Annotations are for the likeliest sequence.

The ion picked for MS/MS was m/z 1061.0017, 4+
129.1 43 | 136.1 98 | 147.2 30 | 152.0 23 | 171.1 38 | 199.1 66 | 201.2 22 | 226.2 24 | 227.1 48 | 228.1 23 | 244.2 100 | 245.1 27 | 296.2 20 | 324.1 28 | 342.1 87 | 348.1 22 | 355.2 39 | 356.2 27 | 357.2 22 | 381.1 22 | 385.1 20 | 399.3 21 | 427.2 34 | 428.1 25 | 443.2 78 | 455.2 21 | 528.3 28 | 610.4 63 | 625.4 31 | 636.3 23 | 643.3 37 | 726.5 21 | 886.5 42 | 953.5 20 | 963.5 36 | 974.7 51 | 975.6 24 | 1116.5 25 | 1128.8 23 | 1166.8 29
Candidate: none found
Observed mass: 4239.978 Da

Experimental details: organism=Mus musculus. Instrument for these spectra: Orbitrap Fusion Lumos. Fragment m/z values are accurate only to about 0.5.